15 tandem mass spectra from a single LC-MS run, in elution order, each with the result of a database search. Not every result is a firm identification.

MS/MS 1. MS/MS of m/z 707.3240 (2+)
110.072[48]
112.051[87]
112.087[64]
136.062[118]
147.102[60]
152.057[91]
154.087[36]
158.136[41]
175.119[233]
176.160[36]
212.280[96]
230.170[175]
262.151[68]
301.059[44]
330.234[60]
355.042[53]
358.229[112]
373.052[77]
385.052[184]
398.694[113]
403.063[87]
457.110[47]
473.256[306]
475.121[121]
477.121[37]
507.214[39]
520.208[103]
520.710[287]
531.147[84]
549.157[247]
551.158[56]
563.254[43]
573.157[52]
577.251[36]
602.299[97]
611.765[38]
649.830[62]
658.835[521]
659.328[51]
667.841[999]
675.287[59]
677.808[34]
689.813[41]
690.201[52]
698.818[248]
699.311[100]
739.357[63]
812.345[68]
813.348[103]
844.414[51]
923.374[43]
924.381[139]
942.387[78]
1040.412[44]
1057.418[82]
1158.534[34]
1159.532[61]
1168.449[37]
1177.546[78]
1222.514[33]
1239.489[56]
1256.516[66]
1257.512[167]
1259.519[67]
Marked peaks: y1 +R 175.119, y2 +S 262.151, y5 +GY(+79.97)I 675.287, y6 +H 812.345, b1 +(+229.16)-Q 358.229, b2 +D 473.256, b3 +E 602.299, b4 +H 739.357, b5(2+) +G 398.694, b6(2+) +Y(+79.97) 520.208, y7-H2O 923.374, a1 330.234, H immonium 110.072, R-NH3 immonium 112.087, tag ion 230.170
Putative peptide: (+229.16)-QDEHGY(+79.97)ISR, secure, 99%
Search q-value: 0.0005
Protein match: Heat shock protein beta-1 (HSPB1, P04792)
Organism: Homo sapiens

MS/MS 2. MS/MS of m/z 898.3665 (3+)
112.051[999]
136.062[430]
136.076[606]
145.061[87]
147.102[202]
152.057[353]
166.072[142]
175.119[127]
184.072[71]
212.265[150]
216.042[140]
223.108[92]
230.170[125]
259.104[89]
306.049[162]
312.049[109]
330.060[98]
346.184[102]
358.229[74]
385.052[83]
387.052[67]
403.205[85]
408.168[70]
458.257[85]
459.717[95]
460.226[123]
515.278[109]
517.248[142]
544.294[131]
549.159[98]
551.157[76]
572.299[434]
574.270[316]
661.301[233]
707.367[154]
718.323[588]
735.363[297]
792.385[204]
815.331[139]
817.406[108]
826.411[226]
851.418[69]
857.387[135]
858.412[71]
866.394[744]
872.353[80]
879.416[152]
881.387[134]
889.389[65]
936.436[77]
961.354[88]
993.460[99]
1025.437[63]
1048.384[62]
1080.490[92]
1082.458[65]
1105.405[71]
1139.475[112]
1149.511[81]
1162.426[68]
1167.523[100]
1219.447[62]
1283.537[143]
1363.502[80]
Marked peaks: y1 +R 175.119, y4 +GGG 346.184, y5 +G 403.205, y6 +G 460.226, y7 +G 517.248, y8 +G 574.270, y9 +S 661.301, y10 +G 718.323, y11 +Y(+79.97) 961.354, y12 +S 1048.384, y13 +G 1105.405, y14 +G 1162.426, y15 +G 1219.447, y17 +GS 1363.502, b4 458.257, b5 +G 515.278, b6 +G 572.299, b7 +Y 735.363, b8 +G 792.385, b9 +S 879.416, b10 +G 936.436, b11 +G 993.460, b12 +S 1080.490, b13 +S 1167.523, b13-H2O 1149.511, a7 707.367, a9 851.418, int. GS 145.061, int. GSGG 259.104, Y immonium 136.076, Y(ph) immonium 216.042, tag ion 230.170
Putative peptide: (+229.16)-GGGGGGYGSGGSSYGSGGGSY(+79.97)GSGGGGGGGR, probable, 85%; alternatively (+229.16)-GGGGGGYGSGGSSY(+79.97)GSGGGSYGSGGGGGGGR, outside chance, 10%
The site of the modification is ambiguous.
Protein match: Keratin, type II cytoskeletal 1 (KRT1, P04264)
Organism: Homo sapiens

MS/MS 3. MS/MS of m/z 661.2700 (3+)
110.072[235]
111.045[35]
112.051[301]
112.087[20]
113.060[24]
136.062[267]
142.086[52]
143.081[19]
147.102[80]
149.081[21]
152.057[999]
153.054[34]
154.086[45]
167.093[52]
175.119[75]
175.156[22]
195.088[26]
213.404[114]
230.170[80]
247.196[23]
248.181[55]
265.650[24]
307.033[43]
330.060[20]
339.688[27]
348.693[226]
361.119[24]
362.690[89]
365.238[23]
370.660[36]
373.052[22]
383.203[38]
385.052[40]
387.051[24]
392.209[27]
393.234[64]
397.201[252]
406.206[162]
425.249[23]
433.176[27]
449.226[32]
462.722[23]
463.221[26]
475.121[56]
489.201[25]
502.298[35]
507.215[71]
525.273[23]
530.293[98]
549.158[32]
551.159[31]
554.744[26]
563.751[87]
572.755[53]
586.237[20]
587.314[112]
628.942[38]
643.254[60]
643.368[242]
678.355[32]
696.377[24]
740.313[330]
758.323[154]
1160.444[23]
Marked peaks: y1 +R 175.119, b1 +(+229.16)-Y 393.234, b2 +H 530.293, b2(2+) 265.650, b3 +G 587.314, b4(2+) +H 362.690, b5(2+) +S 406.206, b8(2+) +MSD 572.755, y4-H3PO4 586.237, y5-H3PO4 643.254, y6-H3PO4 740.313, y6-H3PO4(2+) 370.660, y10-H3PO4 1160.444, b5-H2O(2+) 397.201, b6-H2O(2+) 462.722, b8-H2O(2+) 563.751, a1 365.238, a2 502.298, H immonium 110.072, R-NH3 immonium 112.087, tag ion 230.170, b6-H2O(2+) M+1 463.221
Putative peptide: (+229.16)-YHGHSMSDPGVS(+79.97)Y(+79.97)R, probable, 85%; alternatively (+229.16)-YHGHS(+79.97)MSDPGVSY(+79.97)R, outside chance, 10%
The site of the modification is ambiguous.

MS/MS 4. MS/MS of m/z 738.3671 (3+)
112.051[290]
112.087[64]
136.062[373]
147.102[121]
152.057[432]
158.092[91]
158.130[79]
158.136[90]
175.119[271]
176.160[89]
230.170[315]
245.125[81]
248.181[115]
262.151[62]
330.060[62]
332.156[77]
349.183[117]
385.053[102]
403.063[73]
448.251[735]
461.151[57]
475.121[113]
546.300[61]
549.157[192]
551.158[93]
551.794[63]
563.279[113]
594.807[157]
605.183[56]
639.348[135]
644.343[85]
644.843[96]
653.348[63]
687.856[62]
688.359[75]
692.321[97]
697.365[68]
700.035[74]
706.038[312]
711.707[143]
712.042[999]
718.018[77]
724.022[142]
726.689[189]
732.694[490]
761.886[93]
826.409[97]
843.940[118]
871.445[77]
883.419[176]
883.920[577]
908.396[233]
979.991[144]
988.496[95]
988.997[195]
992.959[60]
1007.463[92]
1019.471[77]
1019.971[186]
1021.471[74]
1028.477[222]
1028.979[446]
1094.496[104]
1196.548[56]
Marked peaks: y1 +R 175.119, y2 +S 262.151, y3 +S 349.183, y4 +V 448.251, y5 +D 563.279, y6 +E 692.321, y8 +SE 908.396, y9 +V 1007.463, y10 +S 1094.496, b7(2+) 653.348, b11(2+) 883.419, y1-NH3 158.092, y2-NH3 245.125, y3-NH3 332.156, b6-H2O(2+) 594.807, b7-H2O(2+) 644.343, b8-H2O(2+) 687.856, parent-NH3(3+) 732.694, int. SEED 461.151, R-NH3 immonium 112.087, tag ion 230.170, b7-H2O(2+) M+1 644.843, b8-H2O(2+) M+1 688.359
Putative peptide: (+229.16)-Y(+79.97)K(+229.16)STTSVSEEDVSSR, probable, 85%
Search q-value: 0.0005
Protein match: PRKC apoptosis WT1 regulator protein (PAWR, Q96IZ0)
Organism: Homo sapiens

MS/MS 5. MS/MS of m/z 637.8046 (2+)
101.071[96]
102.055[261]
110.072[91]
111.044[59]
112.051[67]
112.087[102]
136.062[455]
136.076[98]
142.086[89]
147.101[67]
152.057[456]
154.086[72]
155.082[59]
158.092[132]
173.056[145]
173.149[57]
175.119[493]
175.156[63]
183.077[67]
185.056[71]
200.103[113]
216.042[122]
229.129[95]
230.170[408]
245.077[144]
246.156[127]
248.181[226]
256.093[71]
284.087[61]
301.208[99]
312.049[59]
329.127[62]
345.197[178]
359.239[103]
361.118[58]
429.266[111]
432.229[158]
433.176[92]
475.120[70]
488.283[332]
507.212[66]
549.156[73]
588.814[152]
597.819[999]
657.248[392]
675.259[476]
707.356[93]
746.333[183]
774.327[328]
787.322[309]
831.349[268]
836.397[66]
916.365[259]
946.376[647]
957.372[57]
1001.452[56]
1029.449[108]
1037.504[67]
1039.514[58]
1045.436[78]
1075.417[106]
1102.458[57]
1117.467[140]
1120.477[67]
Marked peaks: y1 +R 175.119, y2 +A 246.156, y3 +L 359.239, y4 +E 488.283, b1 +(+229.16)-A 301.208, b2 +Q 429.266, b4 +Y(+79.97)D 787.322, b5 +E 916.365, b6 +L 1029.449, y1-NH3 158.092, y2-NH3 229.129, y7-NH3 957.372, a6 1001.452, parent-H3PO4(2+) 588.814, Q immonium 101.071, E immonium 102.055, R-NH3 immonium 112.087, Y immonium 136.076, Y(ph) immonium 216.042, tag ion 230.170
Putative peptide: (+229.16)-AQY(+79.97)DELAR, secure, 99%
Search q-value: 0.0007
Protein match: Keratin, type I cytoskeletal 18 (KRT18, P05783)
Organism: Homo sapiens

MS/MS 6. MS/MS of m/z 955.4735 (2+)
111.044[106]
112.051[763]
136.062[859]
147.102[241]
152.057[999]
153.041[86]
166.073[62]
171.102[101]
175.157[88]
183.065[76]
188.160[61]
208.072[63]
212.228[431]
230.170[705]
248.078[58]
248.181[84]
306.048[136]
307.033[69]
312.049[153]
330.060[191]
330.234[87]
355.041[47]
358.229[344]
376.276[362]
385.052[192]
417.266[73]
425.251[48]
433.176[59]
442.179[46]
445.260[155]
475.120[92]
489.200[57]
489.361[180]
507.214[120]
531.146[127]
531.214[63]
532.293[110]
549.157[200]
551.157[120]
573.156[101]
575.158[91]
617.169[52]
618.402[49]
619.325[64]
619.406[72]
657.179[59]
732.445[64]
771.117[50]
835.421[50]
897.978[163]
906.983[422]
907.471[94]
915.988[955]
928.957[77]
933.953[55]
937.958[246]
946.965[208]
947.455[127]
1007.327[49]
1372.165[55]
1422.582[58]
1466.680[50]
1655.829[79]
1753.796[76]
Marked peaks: y1 +K(+229.16) 376.276, y2 +L 489.361, y3 +E 618.402, y4 +N 732.445, b1 +(+229.16)-Q 358.229, b2 +S 445.260, b3 +S 532.293, b4 +S 619.325, a1 330.234, a2 417.266, parent-NH3(2+) 946.965, tag ion 230.170
Putative peptide: (+229.16)-QSSSTNY(+79.97)TNELK(+229.16), favoured, 80%; alternatively (+229.16)-QSSST(+79.97)NYTNELK(+229.16), outside chance, 10%
The site of the modification is ambiguous.
Protein match: LIM domain and actin-binding protein 1 (LIMA1, Q9UHB6)
Organism: Homo sapiens

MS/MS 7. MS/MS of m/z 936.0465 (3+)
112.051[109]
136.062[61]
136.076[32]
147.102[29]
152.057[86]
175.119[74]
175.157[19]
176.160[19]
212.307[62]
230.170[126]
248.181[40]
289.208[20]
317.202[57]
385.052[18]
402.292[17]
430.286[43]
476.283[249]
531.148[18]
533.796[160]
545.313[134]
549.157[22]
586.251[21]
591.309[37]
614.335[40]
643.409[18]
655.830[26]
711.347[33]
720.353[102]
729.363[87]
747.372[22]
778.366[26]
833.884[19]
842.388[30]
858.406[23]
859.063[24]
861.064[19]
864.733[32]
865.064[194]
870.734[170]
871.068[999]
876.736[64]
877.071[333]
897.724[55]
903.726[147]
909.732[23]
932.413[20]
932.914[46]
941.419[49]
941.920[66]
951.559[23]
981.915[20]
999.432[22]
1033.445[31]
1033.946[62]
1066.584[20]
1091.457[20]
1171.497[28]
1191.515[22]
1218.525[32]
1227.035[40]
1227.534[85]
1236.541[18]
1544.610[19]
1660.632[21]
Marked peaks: y1 +R 175.119, y5 951.559, y5(2+) 476.283, y6 +D 1066.584, y6(2+) 533.796, y7(2+) +D 591.309, y8(2+) +E 655.830, y9(2+) +E 720.353, y11(2+) +ED 842.388, b1 +(+229.16)-S 317.202, b2 +L 430.286, b3 +D 545.313, y3-NH3 643.409, y9-H2O(2+) 711.347, y13-H3PO4(2+) 941.419, b4-H3PO4 614.335, b5-H3PO4 729.363, b6-H3PO4 858.406, a1 289.208, a2 402.292, Y immonium 136.076, tag ion 230.170, y13-H3PO4(2+) M+1 941.920
Putative peptide: (+229.16)-SLDS(+79.97)DES(+79.97)EDEEDDYQQK(+229.16)R, probable, 90%
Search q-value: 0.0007
Protein match: 28 kDa heat- and acid-stable phosphoprotein (PDAP1, Q13442)
Organism: Homo sapiens

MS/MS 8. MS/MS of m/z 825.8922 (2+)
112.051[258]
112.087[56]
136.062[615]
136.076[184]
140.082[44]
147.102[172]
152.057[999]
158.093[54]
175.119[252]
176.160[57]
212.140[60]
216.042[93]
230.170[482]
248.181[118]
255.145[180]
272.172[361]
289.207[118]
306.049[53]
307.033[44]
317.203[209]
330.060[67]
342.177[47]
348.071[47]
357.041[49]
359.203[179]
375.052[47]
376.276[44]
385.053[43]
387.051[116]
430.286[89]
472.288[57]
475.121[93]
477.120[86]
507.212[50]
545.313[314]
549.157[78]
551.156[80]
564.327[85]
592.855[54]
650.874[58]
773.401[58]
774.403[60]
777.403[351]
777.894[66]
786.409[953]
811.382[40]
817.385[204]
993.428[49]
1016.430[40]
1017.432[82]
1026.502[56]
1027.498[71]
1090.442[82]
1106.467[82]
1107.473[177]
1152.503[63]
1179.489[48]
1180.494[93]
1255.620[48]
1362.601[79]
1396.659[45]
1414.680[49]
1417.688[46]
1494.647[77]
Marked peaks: y1 +R 175.119, y2 +P 272.172, y3 +S 359.203, y4 +I 472.288, y9 1106.467, b1 +(+229.16)-S 317.203, b2 +L 430.286, b3 +D 545.313, b6 +NGG 773.401, b7 +Y(+79.97) 1016.430, b8 +Y 1179.489, y1-NH3 158.093, y2-NH3 255.145, y3-NH3 342.177, a1 289.207, R-NH3 immonium 112.087, Y immonium 136.076, Y(ph) immonium 216.042, tag ion 230.170
Putative peptide: (+229.16)-SLDNGGY(+79.97)YISPR, probable, 95%; alternatively (+229.16)-SLDNGGYY(+79.97)ISPR, outside chance, 5%
The site of the modification is ambiguous.
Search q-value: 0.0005
Protein match: Tyrosine-protein kinase Lyn (LYN, P07948)
Organism: Homo sapiens

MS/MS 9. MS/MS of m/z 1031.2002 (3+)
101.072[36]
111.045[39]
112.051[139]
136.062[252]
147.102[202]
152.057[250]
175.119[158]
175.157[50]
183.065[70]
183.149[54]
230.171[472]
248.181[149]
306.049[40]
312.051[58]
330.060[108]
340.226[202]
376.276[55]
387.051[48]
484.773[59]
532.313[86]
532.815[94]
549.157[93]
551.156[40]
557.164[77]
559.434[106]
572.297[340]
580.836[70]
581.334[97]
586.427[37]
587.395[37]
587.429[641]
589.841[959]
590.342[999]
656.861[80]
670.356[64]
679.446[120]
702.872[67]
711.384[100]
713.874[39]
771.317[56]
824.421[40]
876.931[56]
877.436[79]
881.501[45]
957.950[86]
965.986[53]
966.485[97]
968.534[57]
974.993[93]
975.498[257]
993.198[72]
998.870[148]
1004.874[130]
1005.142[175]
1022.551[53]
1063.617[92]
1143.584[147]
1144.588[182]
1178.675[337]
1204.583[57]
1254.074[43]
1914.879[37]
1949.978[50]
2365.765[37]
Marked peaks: y1 +R 175.119, y3 +FK(+229.16) 679.446, y3(2+) 340.226, y5 +SD 881.501, y6 +S 968.534, y6(2+) 484.773, y8 +PL 1178.675, y8(2+) 589.841, y10(2+) +QD 711.384, y13(2+) +SED 876.931, y15(2+) +PV 974.993, b1 +(+229.16)-K(+229.16) 587.429, b5 1143.584, b5(2+) 572.297, b7(2+) +PV 670.356, b8(2+) +S 713.874, y7-H2O 1063.617, y7-H2O(2+) 532.313, y8-H2O(2+) 580.836, y10-NH3(2+) 702.872, y12-H2O(2+) 824.421, y15-H2O(2+) 965.986, y15-NH3(2+) 966.485, a1 559.434, int. PTY(+79.97)D 557.164, Q immonium 101.072, tag ion 230.171, y7-H2O(2+) M+1 532.815, y8-H2O(2+) M+1 581.334, y8(2+) M+1 590.342, y13(2+) M+1 877.436, b5 M+1 1144.588
Putative peptide: (+229.16)-K(+229.16)PTY(+79.97)DPVSEDQDPLSSDFK(+229.16)R, probable, 90%
Protein match: Activated CDC42 kinase 1 (TNK2, Q07912)
Organism: Homo sapiens

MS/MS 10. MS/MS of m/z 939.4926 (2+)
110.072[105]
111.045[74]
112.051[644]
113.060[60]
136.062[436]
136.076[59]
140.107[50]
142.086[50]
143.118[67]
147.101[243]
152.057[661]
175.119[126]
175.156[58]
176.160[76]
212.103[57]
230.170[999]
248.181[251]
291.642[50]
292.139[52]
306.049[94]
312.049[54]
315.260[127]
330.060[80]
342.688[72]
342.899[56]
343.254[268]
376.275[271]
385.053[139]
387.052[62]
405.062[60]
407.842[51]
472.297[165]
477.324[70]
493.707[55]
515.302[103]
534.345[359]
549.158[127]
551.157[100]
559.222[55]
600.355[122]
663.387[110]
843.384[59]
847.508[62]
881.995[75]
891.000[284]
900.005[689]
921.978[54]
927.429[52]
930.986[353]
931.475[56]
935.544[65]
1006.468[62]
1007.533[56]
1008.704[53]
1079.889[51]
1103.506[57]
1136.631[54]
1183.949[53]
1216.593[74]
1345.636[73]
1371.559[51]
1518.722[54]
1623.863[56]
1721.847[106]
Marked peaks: y1 +K(+229.16) 376.275, y2 +T 477.324, y3 +G 534.345, y4 +E 663.387, y6 +AI 847.508, b1 +(+229.16)-L 343.254, b2 +E 472.297, b3 +Q 600.355, b4 +Y(+79.97) 843.384, a1 315.260, Y immonium 136.076, tag ion 230.170
Putative peptide: (+229.16)-LEQY(+79.97)TSAIEGTK(+229.16), secure, 98%
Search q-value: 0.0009
Protein match: Caldesmon (CALD1, Q05682)
Organism: Homo sapiens

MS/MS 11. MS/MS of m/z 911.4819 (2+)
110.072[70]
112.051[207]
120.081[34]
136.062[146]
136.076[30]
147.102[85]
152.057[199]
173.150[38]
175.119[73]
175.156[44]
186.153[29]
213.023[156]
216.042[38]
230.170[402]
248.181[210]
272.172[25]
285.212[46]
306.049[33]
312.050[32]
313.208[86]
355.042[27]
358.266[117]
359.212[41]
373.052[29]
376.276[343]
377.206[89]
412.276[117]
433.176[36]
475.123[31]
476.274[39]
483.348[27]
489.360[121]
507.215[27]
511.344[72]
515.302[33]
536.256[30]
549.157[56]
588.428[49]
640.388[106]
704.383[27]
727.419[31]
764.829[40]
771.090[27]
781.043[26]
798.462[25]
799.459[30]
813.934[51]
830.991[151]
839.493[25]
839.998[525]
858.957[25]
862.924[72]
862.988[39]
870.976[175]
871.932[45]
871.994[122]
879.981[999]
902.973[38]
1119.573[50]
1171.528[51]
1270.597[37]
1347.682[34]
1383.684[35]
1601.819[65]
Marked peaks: y1 +K(+229.16) 376.276, y2 +I 489.360, y3 +V 588.428, b1 +(+229.16)-M(+15.99) 377.206, b2 +V 476.274, b4 +VE 704.383, y1-H2O 358.266, b2-CH4SO 412.276, b3-CH4SO 511.344, b4-CH4SO 640.388, b5-CH4SO 727.419, Y immonium 136.076, Y(ph) immonium 216.042, tag ion 230.170
Putative peptide: (+229.16)-M(+15.99)VVESAY(+79.97)EVIK(+229.16), uncertain, 50%; alternatively (+229.16)-M(+15.99)VVES(+79.97)AYEVIK(+229.16), outside chance, 35%
The site of the modification is ambiguous.
Protein match: L-lactate dehydrogenase B chain (LDHB, P07195)
Organism: Homo sapiens

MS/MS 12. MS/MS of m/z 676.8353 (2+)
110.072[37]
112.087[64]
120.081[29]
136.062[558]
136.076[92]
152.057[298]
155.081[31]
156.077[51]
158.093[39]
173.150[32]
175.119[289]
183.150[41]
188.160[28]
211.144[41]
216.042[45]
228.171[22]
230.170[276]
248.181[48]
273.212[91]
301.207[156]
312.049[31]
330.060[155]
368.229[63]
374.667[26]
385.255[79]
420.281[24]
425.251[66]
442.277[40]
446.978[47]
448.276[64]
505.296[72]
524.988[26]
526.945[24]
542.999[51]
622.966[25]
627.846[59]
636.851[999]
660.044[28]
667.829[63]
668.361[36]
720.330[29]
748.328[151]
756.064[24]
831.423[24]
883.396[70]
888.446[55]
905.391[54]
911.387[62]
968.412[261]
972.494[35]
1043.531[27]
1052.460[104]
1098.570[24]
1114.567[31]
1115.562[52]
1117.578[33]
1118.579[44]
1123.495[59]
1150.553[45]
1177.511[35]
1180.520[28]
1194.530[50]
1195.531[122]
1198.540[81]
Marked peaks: y1 +R 175.119, y3 +PL 385.255, y4 +G 442.277, y7 +GY(+79.97)Y 905.391, y8 +F 1052.460, b1 +(+229.16)-A 301.207, b2 +F 448.276, b3 +G 505.296, b4 +Y(+79.97) 748.328, b5 +Y 911.387, b6 +G 968.412, y1-NH3 158.093, y3-NH3 368.229, y4-NH3 425.251, a1 273.212, a2 420.281, a4 720.330, a5 883.396, parent-H3PO4(2+) 627.846, parent-H2O(2+) 667.829, R-NH3 immonium 112.087, F immonium 120.081, Y immonium 136.076, Y(ph) immonium 216.042, tag ion 230.170
Putative peptide: (+229.16)-AFGY(+79.97)YGPLR, probable, 90%; alternatively (+229.16)-AFGYY(+79.97)GPLR, outside chance, 10%
The site of the modification is ambiguous.
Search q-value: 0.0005
Protein match: Serine/arginine-rich splicing factor 3 (SRSF3, P84103)
Organism: Homo sapiens

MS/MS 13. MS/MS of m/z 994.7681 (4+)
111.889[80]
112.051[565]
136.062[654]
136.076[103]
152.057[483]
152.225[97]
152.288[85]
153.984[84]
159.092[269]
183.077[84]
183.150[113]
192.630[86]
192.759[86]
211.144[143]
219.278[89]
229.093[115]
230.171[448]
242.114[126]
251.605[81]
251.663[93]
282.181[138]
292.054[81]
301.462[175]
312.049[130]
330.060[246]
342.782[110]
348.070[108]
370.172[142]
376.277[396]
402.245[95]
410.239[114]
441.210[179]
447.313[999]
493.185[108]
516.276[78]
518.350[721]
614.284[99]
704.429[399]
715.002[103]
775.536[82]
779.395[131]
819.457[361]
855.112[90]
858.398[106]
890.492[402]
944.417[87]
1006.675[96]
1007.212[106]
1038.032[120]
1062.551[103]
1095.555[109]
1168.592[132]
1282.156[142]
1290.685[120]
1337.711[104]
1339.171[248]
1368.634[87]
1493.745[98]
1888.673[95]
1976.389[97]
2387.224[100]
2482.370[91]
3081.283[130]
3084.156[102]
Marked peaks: y1 +K(+229.16) 376.277, y2 +A 447.313, y3 +A 518.350, y4 +W 704.429, y5 +D 819.457, y6 +A 890.492, b2 +(+42.01)-AQ 242.114, b3 +Q 370.172, b4 +A 441.210, b8(2+) 614.284, b13(2+) 1038.032, b15(2+) +NF 1168.592, b15(3+) 779.395, b17(2+) +IN 1282.156, b17(3+) 855.112, b18(2+) +N 1339.171, int. PL-CO 183.150, int. PL 211.144, int. NN 229.093, int. PLA 282.181, int. PLAQ 410.239, Y immonium 136.076, W immonium 159.092, tag ion 230.171
Putative peptide: (+42.01)-AQQAADK(+229.16)Y(+79.97)LYVDK(+229.16)NFINNPLAQADWAAK(+229.16), probable, 85%
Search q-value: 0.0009
Protein match: Myosin-9 (MYH9, P35579)
Organism: Homo sapiens

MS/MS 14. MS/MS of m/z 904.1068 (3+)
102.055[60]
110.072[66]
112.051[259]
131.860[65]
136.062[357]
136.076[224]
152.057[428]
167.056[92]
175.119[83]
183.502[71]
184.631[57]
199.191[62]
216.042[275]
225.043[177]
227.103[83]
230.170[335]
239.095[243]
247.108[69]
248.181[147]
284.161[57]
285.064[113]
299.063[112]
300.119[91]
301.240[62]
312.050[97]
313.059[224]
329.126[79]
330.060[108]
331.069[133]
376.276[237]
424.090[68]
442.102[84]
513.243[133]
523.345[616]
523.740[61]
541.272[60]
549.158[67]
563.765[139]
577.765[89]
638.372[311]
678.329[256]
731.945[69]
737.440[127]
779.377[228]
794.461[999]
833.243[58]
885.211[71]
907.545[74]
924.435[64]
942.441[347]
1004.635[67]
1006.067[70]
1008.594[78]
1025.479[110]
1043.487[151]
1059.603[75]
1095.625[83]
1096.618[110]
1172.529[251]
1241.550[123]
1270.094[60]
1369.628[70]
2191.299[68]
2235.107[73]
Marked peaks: y1 +K(+229.16) 376.276, y2 +F 523.345, y3 +D 638.372, y4 +V 737.440, y5 +G 794.461, y6 +I 907.545, y7 +T 1008.594, y8 +S 1095.625, b4 678.329, b5 +T 779.377, b6 +Y 942.441, b7 +T 1043.487, b8 +E 1172.529, b6-H2O 924.435, b7-H2O 1025.479, b9-H2O 1241.550, int. SY(+79.97)-H2O 313.059, int. SY(+79.97) 331.069, E immonium 102.055, Y immonium 136.076, Y(ph) immonium 216.042, tag ion 230.170
Putative peptide: (+229.16)-FADDTYTESY(+79.97)ISTIGVDFK(+229.16), favoured, 75%; alternatively (+229.16)-FADDTYTES(+79.97)YISTIGVDFK(+229.16), outside chance, 20%
The site of the modification is ambiguous.

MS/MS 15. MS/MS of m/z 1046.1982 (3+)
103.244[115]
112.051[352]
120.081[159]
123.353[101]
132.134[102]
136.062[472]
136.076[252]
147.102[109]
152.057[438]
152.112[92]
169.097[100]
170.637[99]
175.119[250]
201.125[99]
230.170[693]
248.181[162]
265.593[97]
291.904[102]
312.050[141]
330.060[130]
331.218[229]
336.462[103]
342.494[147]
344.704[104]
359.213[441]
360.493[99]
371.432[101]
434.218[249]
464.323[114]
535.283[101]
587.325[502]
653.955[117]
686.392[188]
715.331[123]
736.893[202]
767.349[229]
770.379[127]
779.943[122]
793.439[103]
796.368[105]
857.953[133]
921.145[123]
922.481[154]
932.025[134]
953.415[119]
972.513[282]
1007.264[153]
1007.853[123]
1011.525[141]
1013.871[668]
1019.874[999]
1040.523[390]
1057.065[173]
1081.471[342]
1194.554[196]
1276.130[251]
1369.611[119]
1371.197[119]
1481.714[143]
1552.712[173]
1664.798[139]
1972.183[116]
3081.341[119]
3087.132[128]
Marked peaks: y1 +R 175.119, y3 +VC(+57.02) 434.218, y6 +FGE 767.349, y8 +GE 953.415, y10 +GA 1081.471, y11 +I 1194.554, y15 1664.798, y16(2+) +K(+229.16) 1011.525, b1 +(+229.16)-E 359.213, b3 +ID 587.325, b4 +V 686.392, b8(2+) 736.893, b9(2+) +I 793.439, b10(2+) +E 857.953, b11(2+) +E 922.481, b14(2+) +VIG 1057.065, b22(2+) 1481.714, a1 331.218, parent-NH3(3+) 1040.523, F immonium 120.081, Y immonium 136.076, tag ion 230.170
Putative peptide: (+229.16)-EIDVSY(+79.97)VK(+229.16)IEEVIGAGEFGEVC(+57.02)R, secure, 98%
Protein match: Ephrin type-B receptor 4 (EPHB4, P54760)
Organism: Homo sapiens

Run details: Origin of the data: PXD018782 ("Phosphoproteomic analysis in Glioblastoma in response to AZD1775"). In terms of species, the sample is from Homo sapiens. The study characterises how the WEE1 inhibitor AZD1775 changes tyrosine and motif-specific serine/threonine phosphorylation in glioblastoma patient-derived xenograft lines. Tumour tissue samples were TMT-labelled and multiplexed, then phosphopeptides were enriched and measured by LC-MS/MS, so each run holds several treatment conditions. Sample details: strain: patient-derived xenograft line GBM22; material: glioblastoma xenograft tumour tissue; health: glioblastoma; method: TMT6plex labelling. The proteins underwent trypsin digestion. The method of fragmentation was HCD.